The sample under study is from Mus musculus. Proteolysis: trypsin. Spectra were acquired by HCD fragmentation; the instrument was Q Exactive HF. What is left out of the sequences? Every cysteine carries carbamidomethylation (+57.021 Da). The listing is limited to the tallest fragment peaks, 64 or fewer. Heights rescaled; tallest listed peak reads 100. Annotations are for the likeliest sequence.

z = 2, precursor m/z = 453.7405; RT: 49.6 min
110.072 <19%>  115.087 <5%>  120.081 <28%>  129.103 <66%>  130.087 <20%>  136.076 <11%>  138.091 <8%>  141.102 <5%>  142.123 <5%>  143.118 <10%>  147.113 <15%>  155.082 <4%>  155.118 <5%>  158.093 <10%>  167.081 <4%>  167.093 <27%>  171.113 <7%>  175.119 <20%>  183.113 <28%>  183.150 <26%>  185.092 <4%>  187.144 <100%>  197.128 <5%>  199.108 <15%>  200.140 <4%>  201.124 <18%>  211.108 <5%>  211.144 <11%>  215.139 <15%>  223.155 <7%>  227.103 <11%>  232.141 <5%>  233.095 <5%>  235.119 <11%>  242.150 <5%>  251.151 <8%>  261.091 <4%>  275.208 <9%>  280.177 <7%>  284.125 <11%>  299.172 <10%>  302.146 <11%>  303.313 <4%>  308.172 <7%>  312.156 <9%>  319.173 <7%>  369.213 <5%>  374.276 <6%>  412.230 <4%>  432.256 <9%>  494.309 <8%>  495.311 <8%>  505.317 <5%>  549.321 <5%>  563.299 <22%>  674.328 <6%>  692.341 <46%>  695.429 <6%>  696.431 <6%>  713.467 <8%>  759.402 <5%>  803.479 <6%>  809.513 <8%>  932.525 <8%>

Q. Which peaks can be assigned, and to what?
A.
| m/z | ion |
|---|---|
| 158.093 | y1-17 |
| 175.119 | y1 |
| 187.144 | a2 |
| 197.128 | b2-18 |
| 215.139 | b2 |
| 232.141 | y2 |
| 302.146 | y3-17 |
| 319.173 | y3 |
| 432.256 | y4 |
| 563.299 | y5 |
| 674.328 | y6-18 |
| 692.341 | y6 |

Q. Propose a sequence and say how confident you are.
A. {"TIEMLSGR": "99%"}
Further peaks fit a co-eluting peptide: EVTPEGLQMVKK [z=3] - y1 147.113, y2 275.208, y3 374.276, y4 505.317, y7 803.479, y8 932.525